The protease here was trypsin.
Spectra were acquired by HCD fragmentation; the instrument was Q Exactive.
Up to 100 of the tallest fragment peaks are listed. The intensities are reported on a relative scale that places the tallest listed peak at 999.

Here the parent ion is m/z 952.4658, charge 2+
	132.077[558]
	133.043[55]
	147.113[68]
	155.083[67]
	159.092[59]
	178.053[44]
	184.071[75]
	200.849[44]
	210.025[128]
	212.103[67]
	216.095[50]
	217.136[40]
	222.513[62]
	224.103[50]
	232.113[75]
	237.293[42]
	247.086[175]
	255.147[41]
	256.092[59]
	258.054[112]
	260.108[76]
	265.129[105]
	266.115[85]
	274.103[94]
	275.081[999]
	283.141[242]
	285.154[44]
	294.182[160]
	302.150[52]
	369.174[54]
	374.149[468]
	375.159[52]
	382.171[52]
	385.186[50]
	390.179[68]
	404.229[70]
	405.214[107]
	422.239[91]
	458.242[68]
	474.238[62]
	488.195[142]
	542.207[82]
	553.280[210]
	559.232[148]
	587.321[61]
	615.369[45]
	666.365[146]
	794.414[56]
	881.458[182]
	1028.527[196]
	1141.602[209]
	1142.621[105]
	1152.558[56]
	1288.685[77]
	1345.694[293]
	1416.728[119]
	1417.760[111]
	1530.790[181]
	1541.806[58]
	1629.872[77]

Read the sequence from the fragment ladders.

Given a precursor m/z of 952.4658 and a charge of 2+, the neutral mass equals 1902.917 Da.

With water plus a proton (19.018) as the starting point, the y ladder from the C-terminus reads:
y1 147.113: +128.095 = K
y2 294.182: +147.069 = F
y3 422.239: +128.057 = Q
y4 553.280: +131.041 = M
y5 666.365: +113.085 = L/I
y6 794.414: +128.049 = Q
y7 881.458: +87.044 = S
y8 1028.527: +147.069 = F
y9 1141.602: +113.075 = L/I
y10 1288.685: +147.083 = F
y11 1345.694: +57.009 = G
y12 1416.728: +71.034 = A
y13 1530.790: +114.062 = N
y14 1629.872: +99.082 = V
Step from the last y ion to MH+: 274.05 = a gap of unknown composition

Series: b; read from: N-terminus; start: a proton (1.007):
b2 275.081: +274.074 = a gap consistent with C(+57.02) + N
b3 374.149: +99.068 = V
b4 488.195: +114.046 = N
b5 559.232: +71.037 = A

Partial sequence: [gap 274.074]VNAGFLFSQLMQFK. L is written for L/I.

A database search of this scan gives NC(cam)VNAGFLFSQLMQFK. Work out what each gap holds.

274.074 = NC(cam) (calculated 274.074)
Total: 1902.912 Da calculated, 1902.917 Da from the precursor.

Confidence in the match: almost certain
Explained peaks: 133.043 imm C(cam), 147.113 y1+, 232.113 int C(cam)V-CO, 247.086 a2+, 258.054 b2-NH3+, 260.108 int C(cam)V, 275.081 b2+, 285.154 int VNA, 294.182 y2+, 374.149 b3+, 390.179 int NAGF, 404.229 y3-H2O+, 405.214 y3-NH3+, 422.239 y3+, 488.195 b4+, 542.207 b5-NH3+, 553.280 y4+, 559.232 b5+, 666.365 y5+, 794.414 y6+, 881.458 y7+, 1028.527 y8+, 1141.602 y9+, 1288.685 y10+, 1345.694 y11+, 1416.728 y12+, 1530.790 y13+, 1629.872 y14+